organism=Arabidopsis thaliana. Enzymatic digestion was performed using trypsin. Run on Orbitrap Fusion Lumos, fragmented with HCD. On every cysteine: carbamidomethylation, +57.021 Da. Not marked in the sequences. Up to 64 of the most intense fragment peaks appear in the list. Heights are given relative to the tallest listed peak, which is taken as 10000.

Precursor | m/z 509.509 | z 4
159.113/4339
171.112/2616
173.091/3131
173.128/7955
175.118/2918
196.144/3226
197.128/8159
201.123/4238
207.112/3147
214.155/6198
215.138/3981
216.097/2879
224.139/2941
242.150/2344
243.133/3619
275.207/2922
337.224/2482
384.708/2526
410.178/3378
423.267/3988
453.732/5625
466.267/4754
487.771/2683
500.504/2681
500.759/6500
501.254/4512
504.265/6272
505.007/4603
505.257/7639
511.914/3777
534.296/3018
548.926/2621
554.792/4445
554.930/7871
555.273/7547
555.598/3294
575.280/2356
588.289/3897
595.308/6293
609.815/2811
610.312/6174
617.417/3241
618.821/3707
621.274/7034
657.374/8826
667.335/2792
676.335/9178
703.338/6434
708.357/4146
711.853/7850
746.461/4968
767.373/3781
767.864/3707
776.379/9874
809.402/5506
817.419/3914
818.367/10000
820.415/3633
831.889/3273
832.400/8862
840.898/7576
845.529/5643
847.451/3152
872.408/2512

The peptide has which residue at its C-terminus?
Lysine, written K.

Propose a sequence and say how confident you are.
QIIEEADQYKEEFHKK (very strong, 99%)

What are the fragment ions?
214.155 a2; 224.139 b2-H2O; 242.150 b2; 275.207 y2; 337.224 b3-H2O; 466.267 b4-H2O; 505.007 precursor-H2O++++; 505.257 precursor-NH3++++; 554.792 y8++; 595.308 b5-H2O; 610.312 y9-NH3++; 618.821 y9++; 667.335 b6-NH3; 676.335 y10++; 703.338 y11-NH3++; 711.853 y11++; 767.373 y12-H2O++; 767.864 y12-NH3++; 776.379 y12++; 817.419 y6; 831.889 y13-H2O++; 840.898 y13++

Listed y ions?
y2, y6, y8, y9, y10, y11, y12 and y13.

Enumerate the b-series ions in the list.
b2.

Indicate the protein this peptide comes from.
Clathrin light chain 2 (CLC2, O04209), residues 115 to 130 (other genes whose proteins hold it: 1).

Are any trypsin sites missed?
Cleavage was missed after K10 and K15, for a total of 2.